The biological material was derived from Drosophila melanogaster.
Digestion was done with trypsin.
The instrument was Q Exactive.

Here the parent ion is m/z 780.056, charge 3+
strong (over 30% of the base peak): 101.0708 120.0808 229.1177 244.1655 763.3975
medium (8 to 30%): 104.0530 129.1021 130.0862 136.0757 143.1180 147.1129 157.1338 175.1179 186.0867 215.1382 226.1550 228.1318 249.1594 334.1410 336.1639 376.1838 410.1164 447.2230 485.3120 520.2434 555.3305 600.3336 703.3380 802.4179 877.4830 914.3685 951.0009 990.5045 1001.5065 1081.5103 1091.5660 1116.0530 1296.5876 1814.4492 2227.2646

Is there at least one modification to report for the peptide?
No modification to report.

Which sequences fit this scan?
LDFAAGQVGEMQTNLYDLQPK [fairly confident, 90%]

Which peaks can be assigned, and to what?
y2 = 244.17; y6 = 763.40; immonium F = 120.08; immonium Q = 101.07; b2 = 229.12; b3 = 376.18; b4 = 447.22; y9 = 1091.57; b8 = 802.42; immonium M = 104.05; y5 = 600.33; y2-18 = 226.16; immonium Y = 136.08; y1-18 = 129.10; b7 = 703.34; y1 = 147.11; GQ internal = 186.09; y1-17 = 130.09; y4 = 485.31; QV internal = 228.13; DFA internal = 334.14

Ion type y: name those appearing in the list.
y1, y2, y4, y5, y6 and y9.